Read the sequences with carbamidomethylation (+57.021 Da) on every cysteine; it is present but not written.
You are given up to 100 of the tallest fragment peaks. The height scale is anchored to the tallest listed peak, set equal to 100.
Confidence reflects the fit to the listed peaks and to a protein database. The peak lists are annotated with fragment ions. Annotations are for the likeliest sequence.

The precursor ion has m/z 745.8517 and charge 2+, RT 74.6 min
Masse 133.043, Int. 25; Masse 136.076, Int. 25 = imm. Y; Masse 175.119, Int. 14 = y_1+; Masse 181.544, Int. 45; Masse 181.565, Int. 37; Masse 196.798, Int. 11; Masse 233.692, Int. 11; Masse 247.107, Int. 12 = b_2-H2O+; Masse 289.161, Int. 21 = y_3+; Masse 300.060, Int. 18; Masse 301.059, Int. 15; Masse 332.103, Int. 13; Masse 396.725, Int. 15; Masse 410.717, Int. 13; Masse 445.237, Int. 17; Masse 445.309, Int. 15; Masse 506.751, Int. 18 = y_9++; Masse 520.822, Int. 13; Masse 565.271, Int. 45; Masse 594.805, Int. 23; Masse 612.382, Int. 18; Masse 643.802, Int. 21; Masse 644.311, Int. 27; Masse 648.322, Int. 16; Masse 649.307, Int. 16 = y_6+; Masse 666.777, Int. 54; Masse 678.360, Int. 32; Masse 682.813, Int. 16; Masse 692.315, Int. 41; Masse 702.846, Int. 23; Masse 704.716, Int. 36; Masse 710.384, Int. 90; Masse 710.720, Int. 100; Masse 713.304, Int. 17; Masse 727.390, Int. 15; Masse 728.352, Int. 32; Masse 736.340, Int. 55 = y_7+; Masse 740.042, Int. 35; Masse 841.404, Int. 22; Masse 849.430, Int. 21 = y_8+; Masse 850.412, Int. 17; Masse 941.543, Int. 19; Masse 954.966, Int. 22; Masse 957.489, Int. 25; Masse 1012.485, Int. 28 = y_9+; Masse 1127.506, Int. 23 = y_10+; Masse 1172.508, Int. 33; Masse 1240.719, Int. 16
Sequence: YTVDYLSNM[Oxidation]VGGR
Match confidence: confident
Elemental formula: C64H99N17O22S
Calculated mass: 1489.6871 Da
Precursor mass error: +1.2 ppm
Protein: Bleomycin hydrolase (Blmh, Q8R016)
Protein positions: 284-296
Protein's organism: Mus musculus

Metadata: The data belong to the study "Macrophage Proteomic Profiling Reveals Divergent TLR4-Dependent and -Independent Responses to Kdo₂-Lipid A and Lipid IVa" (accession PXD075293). Sample origin: Mus musculus. Sample conditions: strain: immortalized bone-marrow-derived macrophages (iBMDM); material: cells; genotype: wild type; treatment: Pam3CSK4 priming then transfected Kdo2-lipid A (double stimulation); time: 6 h priming then 24 h transfection. Peptides were produced with trypsin as the protease. Instrument = LTQ Orbitrap Elite; fragmentation = HCD.